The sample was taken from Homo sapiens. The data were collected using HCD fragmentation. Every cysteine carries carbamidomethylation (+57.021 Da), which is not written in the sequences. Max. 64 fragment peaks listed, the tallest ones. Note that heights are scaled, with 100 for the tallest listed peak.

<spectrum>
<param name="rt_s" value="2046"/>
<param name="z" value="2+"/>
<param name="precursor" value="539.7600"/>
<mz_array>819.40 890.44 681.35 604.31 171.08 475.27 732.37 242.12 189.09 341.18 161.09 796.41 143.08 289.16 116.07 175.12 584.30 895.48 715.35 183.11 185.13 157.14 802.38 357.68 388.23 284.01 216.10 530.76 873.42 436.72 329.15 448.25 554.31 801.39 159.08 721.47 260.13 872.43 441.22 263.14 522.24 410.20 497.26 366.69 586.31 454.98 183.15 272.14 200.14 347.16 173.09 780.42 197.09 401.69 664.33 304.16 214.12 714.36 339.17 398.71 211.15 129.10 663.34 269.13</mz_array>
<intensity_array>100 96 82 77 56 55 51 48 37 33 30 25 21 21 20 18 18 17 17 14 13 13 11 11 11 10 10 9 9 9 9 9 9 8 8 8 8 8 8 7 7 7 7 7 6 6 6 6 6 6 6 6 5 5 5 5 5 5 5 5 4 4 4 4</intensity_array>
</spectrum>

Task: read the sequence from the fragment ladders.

Converting the precursor at m/z 539.7600 (2+) to neutral mass gives 1077.505 Da.

y fragments, read from the C-terminus, starting with one water and one proton (19.018):
y1 175.12: +156.10 = R
y2 289.16: +114.04 = N
y3 388.23: +99.07 = V
y4 475.27: +87.04 = S
y5 604.31: +129.04 = E
y6 732.37: +128.06 = Q
y7 819.40: +87.03 = S
y8 890.44: +71.04 = A
How far from the last y ion to MH+? 188.07 = possibly G + M, or S + T (order not shown)

b series, N-terminal residue first, counted from a proton (1.007):
b2 189.09: +188.08 = possibly S + T (order not shown)
b3 260.13: +71.04 = A
b4 347.16: +87.03 = S

These singly charged ions give only part of the sequence: <gap 188.08>ASQESVNR.

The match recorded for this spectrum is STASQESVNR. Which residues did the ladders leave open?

188.08 = ST (calculated 188.080)
Total: 1077.505 Da calculated, 1077.505 Da from the precursor.

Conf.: 0.99
Ion assignments:
mz,ion
159.08,internal AS
161.09,a2
171.08,b2-H2O
173.09,internal TA
175.12,y1
189.09,b2
214.12,internal VN
216.10,internal SQ
242.12,b3-H2O
260.13,b3
272.14,y2-NH3
289.16,y2
329.15,b4-H2O
347.16,b4
357.68,y6-H2O++
366.69,y6++
388.23,y3
401.69,y7-NH3++
410.20,y7++
436.72,y8-H2O++
475.27,y4
530.76,precursor-H2O++
604.31,y5
714.36,y6-H2O
715.35,y6-NH3
732.37,y6
801.39,y7-H2O
802.38,y7-NH3
819.40,y7
872.43,y8-H2O
890.44,y8